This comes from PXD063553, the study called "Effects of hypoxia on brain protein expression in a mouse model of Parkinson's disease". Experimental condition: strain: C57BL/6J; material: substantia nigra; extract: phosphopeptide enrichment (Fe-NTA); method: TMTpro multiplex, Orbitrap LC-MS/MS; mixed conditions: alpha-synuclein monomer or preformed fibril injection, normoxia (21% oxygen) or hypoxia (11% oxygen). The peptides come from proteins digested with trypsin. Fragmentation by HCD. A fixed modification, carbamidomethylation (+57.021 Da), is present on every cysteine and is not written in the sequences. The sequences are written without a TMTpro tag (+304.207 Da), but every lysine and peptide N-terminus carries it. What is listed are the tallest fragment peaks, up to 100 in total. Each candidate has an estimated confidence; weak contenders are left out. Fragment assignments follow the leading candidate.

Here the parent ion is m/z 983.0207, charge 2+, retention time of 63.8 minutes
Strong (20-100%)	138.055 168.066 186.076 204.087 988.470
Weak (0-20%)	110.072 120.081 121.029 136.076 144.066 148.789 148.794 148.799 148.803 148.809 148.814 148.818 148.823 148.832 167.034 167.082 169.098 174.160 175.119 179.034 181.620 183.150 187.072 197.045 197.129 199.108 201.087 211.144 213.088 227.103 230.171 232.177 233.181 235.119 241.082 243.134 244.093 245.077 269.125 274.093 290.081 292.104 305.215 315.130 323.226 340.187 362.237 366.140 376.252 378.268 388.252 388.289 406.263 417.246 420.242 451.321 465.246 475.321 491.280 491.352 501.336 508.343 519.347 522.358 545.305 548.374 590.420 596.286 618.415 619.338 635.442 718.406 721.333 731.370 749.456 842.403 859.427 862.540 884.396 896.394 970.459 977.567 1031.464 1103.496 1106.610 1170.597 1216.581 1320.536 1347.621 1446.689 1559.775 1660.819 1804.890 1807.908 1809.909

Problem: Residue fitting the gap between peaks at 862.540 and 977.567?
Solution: The difference is 115.027, which corresponds to aspartate (D), residue mass 115.027.

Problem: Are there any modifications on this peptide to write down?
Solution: None.

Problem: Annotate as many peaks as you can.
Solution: 988.47 is y8, 406.26 is b1, 305.22 is tag ion, 618.42 is b3, 175.12 is y1, 519.35 is b2, 1347.62 is y11, 749.46 is b4, 859.43 is y7, 545.31 is y4, 977.57 is b6, 1446.69 is y12, 1103.50 is y9, 1216.58 is y10, 1559.78 is y13, 862.54 is b5, 731.37 is y6, 378.27 is a1, 491.35 is a2, 590.42 is a3, 315.13 is EQG internal, 970.46 is y8-18, 501.34 is b2-18, 1106.61 is b7, 417.25 is y3, 842.40 is y7-17

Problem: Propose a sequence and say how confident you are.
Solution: TLVMLDEQGEQLER [near certain]

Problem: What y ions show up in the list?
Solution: y1, y3, y4, y6, y7, y8, y9, y10, y11, y12 and y13.